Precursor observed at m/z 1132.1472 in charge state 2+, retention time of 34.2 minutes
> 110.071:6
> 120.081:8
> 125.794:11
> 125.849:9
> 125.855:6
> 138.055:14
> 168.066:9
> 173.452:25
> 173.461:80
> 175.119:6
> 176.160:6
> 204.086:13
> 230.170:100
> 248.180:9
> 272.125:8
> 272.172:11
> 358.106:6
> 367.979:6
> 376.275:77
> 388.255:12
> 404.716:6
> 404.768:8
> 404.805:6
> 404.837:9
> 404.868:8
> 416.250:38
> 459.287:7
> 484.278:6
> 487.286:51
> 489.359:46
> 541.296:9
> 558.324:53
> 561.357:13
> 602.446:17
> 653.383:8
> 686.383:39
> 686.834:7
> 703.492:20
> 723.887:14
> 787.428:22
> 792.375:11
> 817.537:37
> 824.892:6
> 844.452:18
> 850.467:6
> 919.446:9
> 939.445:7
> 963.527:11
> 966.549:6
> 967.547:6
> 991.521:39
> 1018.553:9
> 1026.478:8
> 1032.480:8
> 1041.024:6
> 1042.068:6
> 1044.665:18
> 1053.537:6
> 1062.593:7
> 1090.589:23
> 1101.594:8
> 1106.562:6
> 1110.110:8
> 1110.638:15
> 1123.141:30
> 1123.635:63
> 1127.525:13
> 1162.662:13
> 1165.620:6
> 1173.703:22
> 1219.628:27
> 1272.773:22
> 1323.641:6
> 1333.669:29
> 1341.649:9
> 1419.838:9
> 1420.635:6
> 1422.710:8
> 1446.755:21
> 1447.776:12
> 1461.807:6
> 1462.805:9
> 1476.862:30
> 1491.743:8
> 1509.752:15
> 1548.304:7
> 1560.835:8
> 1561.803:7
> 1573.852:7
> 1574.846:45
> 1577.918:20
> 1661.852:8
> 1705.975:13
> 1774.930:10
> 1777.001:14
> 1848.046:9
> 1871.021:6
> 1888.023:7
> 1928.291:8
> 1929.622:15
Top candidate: (+229.16)-WAAQTGFVENINTILK(+229.16) - 99%
PTMs: a TMT 6/10/11-plex tag on the N-terminus and a TMT 6/10/11-plex tag on K16 | Error: +0.9 ppm | Matched intensity: 60% | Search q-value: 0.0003 | Protein match: Adenylate kinase 7 (AK7, Q96M32)
Annotated peaks: y1+ +K(+229.16) at 376.275; y2+ +L at 489.359; y3+ +I at 602.446; y4+ +T at 703.492; y5+ +N at 817.537; y7+ +NI at 1044.665; y8+ +E at 1173.703; y9+ +V at 1272.773; y10+ +F at 1419.838; y11+ +G at 1476.862; y12+ +T at 1577.918; y13+ +Q at 1705.975; y14+ +A at 1777.001; y15+ +A at 1848.046; b1+ +(+229.16)-W at 416.250; b2+ +A at 487.286; b3+ +A at 558.324; b4+ +Q at 686.383; b5+ +T at 787.428; b6+ +G at 844.452; b7+ +F at 991.521; b8+ +V at 1090.589; b9+ +E at 1219.628; b10+ +N at 1333.669; b11+ +I at 1446.755; b13+ +NT at 1661.852; b14+ +I at 1774.930; b15+ +L at 1888.023; a1+ at 388.255; a2+ at 459.287; a7+ at 963.527; a8+ at 1062.593; p-H2O++ at 1123.141; p-NH3++ at 1123.635; imm F at 120.081; whole tag at 230.170

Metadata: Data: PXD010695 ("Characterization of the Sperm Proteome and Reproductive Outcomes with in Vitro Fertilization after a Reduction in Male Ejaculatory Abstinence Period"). Organism(s): Homo sapiens. Sample details: material: sperm from semen; clinical group: normal. Proteins were proteolysed with trypsin. Tandem mass spectra were obtained on Orbitrap Fusion by means of HCD fragmentation.